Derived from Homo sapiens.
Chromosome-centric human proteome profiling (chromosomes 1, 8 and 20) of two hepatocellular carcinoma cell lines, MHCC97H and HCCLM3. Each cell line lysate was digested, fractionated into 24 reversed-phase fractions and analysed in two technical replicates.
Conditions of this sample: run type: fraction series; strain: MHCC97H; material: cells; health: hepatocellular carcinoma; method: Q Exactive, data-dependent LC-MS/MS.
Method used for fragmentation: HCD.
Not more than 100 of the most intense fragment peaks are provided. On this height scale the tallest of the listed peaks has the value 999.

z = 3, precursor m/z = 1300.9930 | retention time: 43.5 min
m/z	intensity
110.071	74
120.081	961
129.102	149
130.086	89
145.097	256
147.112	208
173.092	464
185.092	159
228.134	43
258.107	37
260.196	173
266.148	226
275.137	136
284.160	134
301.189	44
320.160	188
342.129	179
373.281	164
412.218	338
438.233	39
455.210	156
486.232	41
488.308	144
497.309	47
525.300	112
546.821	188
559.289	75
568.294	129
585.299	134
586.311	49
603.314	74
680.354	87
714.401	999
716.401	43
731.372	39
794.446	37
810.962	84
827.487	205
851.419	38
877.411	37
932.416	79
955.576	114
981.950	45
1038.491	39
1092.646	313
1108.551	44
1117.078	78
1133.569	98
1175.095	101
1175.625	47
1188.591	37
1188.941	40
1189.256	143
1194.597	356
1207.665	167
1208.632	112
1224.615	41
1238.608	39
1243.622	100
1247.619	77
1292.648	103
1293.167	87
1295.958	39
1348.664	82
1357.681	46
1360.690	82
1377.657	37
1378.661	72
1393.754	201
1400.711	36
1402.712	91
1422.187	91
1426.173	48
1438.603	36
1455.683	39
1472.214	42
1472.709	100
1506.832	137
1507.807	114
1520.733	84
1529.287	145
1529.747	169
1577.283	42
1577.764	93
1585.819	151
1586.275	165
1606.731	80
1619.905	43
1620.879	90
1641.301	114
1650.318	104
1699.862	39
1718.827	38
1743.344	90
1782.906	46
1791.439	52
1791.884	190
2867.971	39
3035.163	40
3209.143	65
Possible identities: {"TAFPSVQINTEEHVDAADQEVILWDHKIPEDILK": 0.99}
Modified residues: none
Explained intensity: 62%
Source protein: Golgi-resident adenosine 3',5'-bisphosphate 3'-phosphatase (BPNT2, Q9NX62)
Protein positions: 123-156
Organism: Homo sapiens
Peak assignments: 110.071 is imm H | 120.081 is imm F | 129.102 is y1-H2O | 130.086 is y1-NH3 | 145.097 is a2 | 147.112 is y1 | 173.092 is b2 | 185.092 is int PS | 228.134 is int VQ | 258.107 is int QE | 260.196 is y2 | 266.148 is int PSV-H2O | 284.160 is int PSV | 320.160 is b3 | 342.129 is int PED | 373.281 is y3 | 412.218 is int PSVQ | 455.210 is int IPED | 486.232 is b5-H2O | 488.308 is y4 | 525.300 is int PSVQI | 546.821 is y9 2+ | 568.294 is int PEDIL | 585.299 is b6-H2O | 603.314 is b6 | 714.401 is y6 | 731.372 is b7 | 827.487 is y7 | 955.576 is y8 | 1092.646 is y9 | 1188.591 is b11 | 1207.665 is y10 | 1348.664 is y23-NH3 2+ | 1393.754 is y11 | 1506.832 is y12 | 1520.733 is y26-NH3 2+ | 1577.283 is y27-NH3 2+ | 1585.819 is y27 2+ | 1619.905 is y13 | 1641.301 is y28-NH3 2+ | 1782.906 is y31-NH3 2+